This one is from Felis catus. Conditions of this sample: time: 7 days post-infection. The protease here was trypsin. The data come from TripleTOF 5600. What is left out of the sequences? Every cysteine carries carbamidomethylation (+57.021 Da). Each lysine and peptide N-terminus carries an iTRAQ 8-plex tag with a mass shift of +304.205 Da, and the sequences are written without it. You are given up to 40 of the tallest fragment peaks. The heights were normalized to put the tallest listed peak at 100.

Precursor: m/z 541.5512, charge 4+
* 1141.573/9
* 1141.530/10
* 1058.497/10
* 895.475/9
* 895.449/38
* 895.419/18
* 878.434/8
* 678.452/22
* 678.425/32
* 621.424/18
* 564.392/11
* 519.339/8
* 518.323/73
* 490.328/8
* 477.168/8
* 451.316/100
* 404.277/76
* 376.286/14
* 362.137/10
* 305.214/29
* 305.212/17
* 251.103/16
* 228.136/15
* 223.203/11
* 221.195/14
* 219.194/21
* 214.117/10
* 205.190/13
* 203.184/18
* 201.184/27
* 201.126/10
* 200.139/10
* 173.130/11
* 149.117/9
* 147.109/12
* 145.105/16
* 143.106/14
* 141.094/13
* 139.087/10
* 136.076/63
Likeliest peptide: VNFDDYTVNLGGLK - firm, 99%
Calculated monoisotopic mass: 2162.1833 Da; Precursor error: -3.5 ppm; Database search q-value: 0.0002; Taxon: Felis catus; Precursor neutral mass: 2162.176 Da
Marked peaks: immonium Y (136.076) | internal-VN (214.117) | whole tag (305.212) | a1 (376.286) | b1 (404.277) | y1 (451.316) | a2 (490.328) | b2 (518.323) | y2 (564.392) | y3 (621.424) | y4 (678.452) | b5-NH3 (878.434) | b5 (895.449) | b6 (1058.497) | b7-H2O (1141.530)